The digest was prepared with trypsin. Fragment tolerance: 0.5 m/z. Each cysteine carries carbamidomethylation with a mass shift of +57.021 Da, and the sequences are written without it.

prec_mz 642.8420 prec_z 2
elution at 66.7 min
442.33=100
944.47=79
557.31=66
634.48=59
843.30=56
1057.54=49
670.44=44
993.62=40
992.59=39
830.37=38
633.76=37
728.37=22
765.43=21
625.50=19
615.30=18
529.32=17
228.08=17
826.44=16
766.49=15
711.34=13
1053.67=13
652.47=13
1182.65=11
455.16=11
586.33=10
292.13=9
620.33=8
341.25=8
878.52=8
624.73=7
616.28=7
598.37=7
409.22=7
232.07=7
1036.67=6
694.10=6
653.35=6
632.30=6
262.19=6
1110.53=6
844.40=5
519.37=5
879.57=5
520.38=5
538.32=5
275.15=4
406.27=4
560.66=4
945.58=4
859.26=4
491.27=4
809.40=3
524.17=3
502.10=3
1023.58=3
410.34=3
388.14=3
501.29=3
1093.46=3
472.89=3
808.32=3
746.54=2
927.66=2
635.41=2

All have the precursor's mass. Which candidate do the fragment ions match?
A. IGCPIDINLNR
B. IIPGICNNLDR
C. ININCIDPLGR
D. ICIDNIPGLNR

C

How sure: 99%
Peak labels:
mz,ion
442.33,y4
944.47,y8
557.31,y5
843.30,b7
1057.54,y9
670.44,y6
830.37,y7
633.76,precursor-H2O++
728.37,b6
615.30,b5
529.32,y9++
228.08,b2
826.44,b7-NH3
711.34,b6-NH3
1053.67,b9
652.47,y6-H2O
455.16,b4
586.33,y10++
341.25,b3
616.28,b5 iso1
598.37,b5-NH3
232.07,y2
1110.53,b10
844.40,b7 iso1
945.58,y8 iso1
1093.46,b10-NH3
472.89,y8++